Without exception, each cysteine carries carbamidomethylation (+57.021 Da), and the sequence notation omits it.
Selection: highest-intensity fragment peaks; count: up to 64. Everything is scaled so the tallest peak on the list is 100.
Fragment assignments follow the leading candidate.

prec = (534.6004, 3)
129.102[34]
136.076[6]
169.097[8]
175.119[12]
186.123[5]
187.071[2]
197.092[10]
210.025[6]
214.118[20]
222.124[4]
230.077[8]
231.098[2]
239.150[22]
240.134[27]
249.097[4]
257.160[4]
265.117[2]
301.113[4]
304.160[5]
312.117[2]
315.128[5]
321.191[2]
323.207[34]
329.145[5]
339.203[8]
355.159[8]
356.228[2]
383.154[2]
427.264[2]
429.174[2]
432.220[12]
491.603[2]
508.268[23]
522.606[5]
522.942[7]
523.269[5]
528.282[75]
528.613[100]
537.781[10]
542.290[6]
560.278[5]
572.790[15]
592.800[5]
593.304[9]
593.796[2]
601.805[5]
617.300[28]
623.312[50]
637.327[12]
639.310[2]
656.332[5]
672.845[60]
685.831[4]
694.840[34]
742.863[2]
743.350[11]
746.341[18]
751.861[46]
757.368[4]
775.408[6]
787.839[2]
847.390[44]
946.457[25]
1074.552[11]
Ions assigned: 175.119 = y1, 304.160 = y2, 432.220 = y3, 560.278 = y4, 617.300 = y5, 746.341 = y6, 847.390 = y7, 946.457 = y8, 1074.552 = y9, 537.781 = y9++, 601.805 = y10++, 637.327 = y11++, 694.840 = y12++, 751.861 = y13++, 214.118 = b2, 329.145 = b3, 656.332 = b6, 592.800 = y10-H2O++, 685.831 = y12-H2O++, 742.863 = y13-H2O++, 743.350 = y13-NH3++, 197.092 = b2-NH3, 312.117 = b3-NH3, 383.154 = b4-NH3, 639.310 = b6-NH3, 186.123 = a2, 301.113 = int. NDA, 315.128 = int. DAQ, 356.228 = int. QKV, 427.264 = int. AQKV, 429.174 = int. NDAQ
Candidate sequences:
1. VNDAQKVTEGQQER, confident
Monoisotopic mass: 1600.7805 Da; Precursor error: -0.7 ppm; Explained intensity: 39%; Cleavages seen: 13 of 13; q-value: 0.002; Species: Homo sapiens

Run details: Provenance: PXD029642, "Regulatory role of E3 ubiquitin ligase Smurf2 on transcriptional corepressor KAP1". Biological source: Homo sapiens. The study asks how the E3 ubiquitin ligase SMURF2 binds, ubiquitinates and regulates the transcriptional corepressor KAP1. FLAG-KAP1 was co-expressed in HEK293T cells with wild-type SMURF2, catalytically inactive SMURF2 (CG) or an empty MYC vector. FLAG-KAP1 complexes were immunoprecipitated and analysed by mass spectrometry to define the KAP1 interactome and its ubiquitination. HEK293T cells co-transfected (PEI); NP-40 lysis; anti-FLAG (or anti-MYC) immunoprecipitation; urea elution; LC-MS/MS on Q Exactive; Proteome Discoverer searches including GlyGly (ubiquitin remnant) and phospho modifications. Recorded for this sample: strain: HEK293T; material: cells; genotype: FLAG-KAP1 overexpression. Digestion protease: trypsin. Fragmentation was carried out by HCD, with Q Exactive as the instrument.